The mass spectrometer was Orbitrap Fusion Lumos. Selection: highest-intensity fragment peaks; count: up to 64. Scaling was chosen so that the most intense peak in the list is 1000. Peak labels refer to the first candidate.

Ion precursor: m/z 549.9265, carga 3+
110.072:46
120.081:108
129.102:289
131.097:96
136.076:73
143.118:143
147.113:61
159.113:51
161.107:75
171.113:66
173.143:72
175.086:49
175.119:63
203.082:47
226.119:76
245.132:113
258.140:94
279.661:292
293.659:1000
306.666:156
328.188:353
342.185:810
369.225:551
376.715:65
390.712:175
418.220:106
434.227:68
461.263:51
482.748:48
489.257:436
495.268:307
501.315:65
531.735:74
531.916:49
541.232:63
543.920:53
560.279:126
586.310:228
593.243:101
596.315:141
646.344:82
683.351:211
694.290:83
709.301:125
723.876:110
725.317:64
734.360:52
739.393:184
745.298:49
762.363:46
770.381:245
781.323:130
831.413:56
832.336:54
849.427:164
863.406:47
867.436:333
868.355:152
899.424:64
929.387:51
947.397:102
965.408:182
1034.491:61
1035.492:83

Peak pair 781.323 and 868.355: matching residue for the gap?
The distance between the peaks is 87.032, which fits the residue mass of serine (S), 87.032.

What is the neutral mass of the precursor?
1646.758 Da; that is (m/z − 1.00728) times 3.

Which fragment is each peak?
175.119 -> y1+, 369.225 -> y3+, 593.243 -> y5+, 694.290 -> y6+, 781.323 -> y7+, 868.355 -> y8+, 965.408 -> y9+, 531.735 -> y10++, 418.220 -> b3+, 489.257 -> b4+, 245.132 -> b4++, 586.310 -> b5+, 293.659 -> b5++, 342.185 -> b6++, 390.712 -> b7++, 434.227 -> b8++, 495.268 -> y5-H3PO4+, 596.315 -> y6-H3PO4+, 770.381 -> y8-H3PO4+, 947.397 -> y9-H2O+, 482.748 -> y10-H3PO4++, 461.263 -> a4+, 543.920 -> precursor-H2O+++, 120.081 -> immonium F

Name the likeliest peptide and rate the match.
FNRAPPPSSTGS(ph)PPR
Posterior probability: 0.99

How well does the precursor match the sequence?
The calculated m/z is 549.9261, so the error is +0.6 ppm.